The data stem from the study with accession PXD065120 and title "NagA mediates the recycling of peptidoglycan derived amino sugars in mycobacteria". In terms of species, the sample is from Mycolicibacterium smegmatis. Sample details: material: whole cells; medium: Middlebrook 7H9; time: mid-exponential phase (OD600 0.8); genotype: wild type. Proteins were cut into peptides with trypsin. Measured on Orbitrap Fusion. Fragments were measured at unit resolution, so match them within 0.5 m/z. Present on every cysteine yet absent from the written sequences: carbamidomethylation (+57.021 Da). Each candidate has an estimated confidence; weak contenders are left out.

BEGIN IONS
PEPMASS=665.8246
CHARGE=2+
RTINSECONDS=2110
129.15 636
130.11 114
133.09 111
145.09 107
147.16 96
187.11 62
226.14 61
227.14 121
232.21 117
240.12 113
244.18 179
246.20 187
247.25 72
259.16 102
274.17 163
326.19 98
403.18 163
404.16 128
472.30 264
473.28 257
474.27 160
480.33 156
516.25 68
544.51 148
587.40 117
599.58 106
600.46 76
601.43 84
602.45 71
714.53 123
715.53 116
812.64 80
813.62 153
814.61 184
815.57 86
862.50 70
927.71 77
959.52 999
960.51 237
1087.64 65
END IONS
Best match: DQKPCDLIEGR
Est. probability: 99%
Formula: C54H91N17O20S; Calculated mass: 1329.6347 Da; Intensity explained: 36%; Cleavages seen: 5 of 10; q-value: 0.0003; Protein: AMP-dependent synthetase and ligase (MSMEI_5255, I7FS83); Taxon: Mycolicibacterium smegmatis; Precursor neutral mass: 1329.635 Da; Order not shown by the fragments: D1-Q2, C5-D6, L7-E9, G10-R11
Assigned peaks: 232.21 (y2), 587.40 (y5), 862.50 (y7), 959.52 (y8), 480.33 (y8(2+)), 1087.64 (y9), 544.51 (y9(2+)), 244.18 (b2), 226.14 (b2-18), 227.14 (b2-17), 960.51 (y8 isotope)